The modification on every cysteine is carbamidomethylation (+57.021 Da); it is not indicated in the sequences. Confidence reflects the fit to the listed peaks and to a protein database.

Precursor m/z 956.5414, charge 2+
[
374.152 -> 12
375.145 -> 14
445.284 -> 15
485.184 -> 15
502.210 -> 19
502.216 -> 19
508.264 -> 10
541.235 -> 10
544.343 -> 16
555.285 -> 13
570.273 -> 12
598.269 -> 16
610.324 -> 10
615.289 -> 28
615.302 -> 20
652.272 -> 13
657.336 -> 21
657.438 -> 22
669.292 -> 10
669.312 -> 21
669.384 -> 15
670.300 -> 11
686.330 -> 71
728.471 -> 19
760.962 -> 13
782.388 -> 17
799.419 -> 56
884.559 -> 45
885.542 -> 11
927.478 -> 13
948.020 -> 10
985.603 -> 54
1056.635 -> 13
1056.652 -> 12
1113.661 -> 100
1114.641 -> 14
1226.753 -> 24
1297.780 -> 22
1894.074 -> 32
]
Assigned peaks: 445.284 y5, 544.343 y6, 657.438 y7, 728.471 y8, 884.559 y10, 985.603 y11, 1056.635 y12, 1113.661 y13, 1226.753 y14, 1297.780 y15, 374.152 b4, 502.210 b5, 615.289 b6, 686.330 b7, 799.419 b8, 927.478 b10, 760.962 y17-H2O 2+, 485.184 b5-NH3, 598.269 b6-NH3, 669.312 b7-NH3, 782.388 b8-NH3, 948.020 p-NH3 2+
Best hit: GMNAQLAIGATGVALVAAGVK (confidence 99%)
Formula: C83H146N24O25S; Theoretical neutral mass: 1911.0612 Da; Matched intensity: 71%; Cleavages seen: 12 of 20; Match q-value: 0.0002; Observed mass: 1911.068 Da; Residues whose order the peaks leave open: G1-A4, G12-V13, A17-K21

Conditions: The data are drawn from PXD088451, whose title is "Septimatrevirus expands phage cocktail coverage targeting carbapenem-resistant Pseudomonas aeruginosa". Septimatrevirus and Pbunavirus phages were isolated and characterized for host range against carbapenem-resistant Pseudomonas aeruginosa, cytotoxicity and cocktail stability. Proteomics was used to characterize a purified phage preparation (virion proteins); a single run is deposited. Cleavage enzyme: trypsin. The mass spectrometer used for acquisition was timsTOF HT.